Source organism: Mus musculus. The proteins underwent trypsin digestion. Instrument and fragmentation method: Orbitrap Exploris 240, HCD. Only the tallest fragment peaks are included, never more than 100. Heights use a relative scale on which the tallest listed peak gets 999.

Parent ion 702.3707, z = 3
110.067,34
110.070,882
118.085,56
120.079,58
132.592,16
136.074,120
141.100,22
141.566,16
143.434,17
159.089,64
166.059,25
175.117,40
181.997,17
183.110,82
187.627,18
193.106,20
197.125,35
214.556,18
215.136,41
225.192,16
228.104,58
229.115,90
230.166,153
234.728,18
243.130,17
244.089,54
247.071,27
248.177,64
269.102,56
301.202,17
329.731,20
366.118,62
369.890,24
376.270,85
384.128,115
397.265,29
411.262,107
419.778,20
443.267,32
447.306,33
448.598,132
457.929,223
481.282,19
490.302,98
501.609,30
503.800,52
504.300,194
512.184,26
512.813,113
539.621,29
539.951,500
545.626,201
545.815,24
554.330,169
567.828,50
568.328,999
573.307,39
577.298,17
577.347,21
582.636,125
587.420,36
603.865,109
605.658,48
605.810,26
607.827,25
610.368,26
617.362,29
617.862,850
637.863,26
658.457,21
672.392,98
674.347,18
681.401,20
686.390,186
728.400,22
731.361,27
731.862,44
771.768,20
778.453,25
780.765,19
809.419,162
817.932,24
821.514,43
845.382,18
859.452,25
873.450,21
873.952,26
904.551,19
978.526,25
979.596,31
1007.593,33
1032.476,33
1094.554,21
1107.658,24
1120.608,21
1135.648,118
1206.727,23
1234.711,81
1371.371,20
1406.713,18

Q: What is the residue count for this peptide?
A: A total of 13 residues.

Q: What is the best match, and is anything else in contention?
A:
1) (tmt)-K(tmt)AYWQVHMDQLEV, 0.99

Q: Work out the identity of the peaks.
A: 110.07 imm. H, 118.09 y1, 136.07 imm. Y, 159.09 imm. W, 215.14 internal-LE-CO, 229.12 y2-H2O, 230.17 whole tag, 243.13 internal-LE, 244.09 internal-DQ, 247.07 internal-MD, 269.10 internal-HM, 329.73 b2 2+, 384.13 internal-HMD, 411.26 b3 2+, 504.30 b4 2+, 512.18 internal-HMDQ, 568.33 b5 2+, 587.42 b1, 617.86 b6 2+, 658.46 b2, 686.39 b7 2+, 809.42 b9 2+, 821.51 b3, 873.45 b10 2+, 873.95 b10 2+ iso1, 979.60 a4, 1007.59 b4, 1107.66 a5, 1135.65 b5, 1206.73 a6, 1234.71 b6

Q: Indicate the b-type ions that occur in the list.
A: b1, b2, b3, b4, b5, b6, b7, b9 and b10.

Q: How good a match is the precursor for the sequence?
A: By calculation the m/z is 702.3800, which means an error of -13.2 ppm.

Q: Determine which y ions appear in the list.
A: y1.